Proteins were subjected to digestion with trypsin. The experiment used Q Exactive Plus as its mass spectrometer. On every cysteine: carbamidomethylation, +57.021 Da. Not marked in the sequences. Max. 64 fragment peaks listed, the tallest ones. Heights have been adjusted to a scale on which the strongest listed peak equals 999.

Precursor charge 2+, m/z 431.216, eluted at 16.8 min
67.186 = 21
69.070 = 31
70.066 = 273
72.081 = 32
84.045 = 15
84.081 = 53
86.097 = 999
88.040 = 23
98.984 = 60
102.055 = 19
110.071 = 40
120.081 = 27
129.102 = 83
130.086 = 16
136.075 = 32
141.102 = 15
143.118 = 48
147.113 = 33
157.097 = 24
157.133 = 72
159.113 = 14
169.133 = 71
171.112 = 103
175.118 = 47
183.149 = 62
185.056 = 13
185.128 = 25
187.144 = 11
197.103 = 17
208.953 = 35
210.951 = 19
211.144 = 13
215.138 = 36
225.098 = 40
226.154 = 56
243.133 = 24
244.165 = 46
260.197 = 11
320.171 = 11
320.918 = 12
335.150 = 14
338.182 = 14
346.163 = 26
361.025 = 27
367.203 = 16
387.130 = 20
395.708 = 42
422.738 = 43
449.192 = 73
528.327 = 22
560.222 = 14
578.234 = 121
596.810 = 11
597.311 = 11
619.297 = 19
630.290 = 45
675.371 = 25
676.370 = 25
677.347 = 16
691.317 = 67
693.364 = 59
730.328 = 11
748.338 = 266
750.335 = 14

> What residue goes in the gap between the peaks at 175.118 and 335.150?
Difference 160.032, in line with cysteine (C) with carbamidomethylation (residue mass 160.031).

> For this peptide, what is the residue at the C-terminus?
R, arginine.

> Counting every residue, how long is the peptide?
Length: 7 residues.

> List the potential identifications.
{"IGLENCR": "firm, 99%"}

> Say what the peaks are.
- E-H2O immonium, 84.045
- L/I immonium, 86.097
- E immonium, 102.055
- a2, 143.118
- b2, 171.112
- y1, 175.118
- int LE-CO, 215.138
- int LE, 243.133
- y2, 335.150
- y5^2, 346.163
- y3, 449.192
- y4-H2O, 560.222
- y4, 578.234
- y5, 691.317
- y6-H2O, 730.328
- y6, 748.338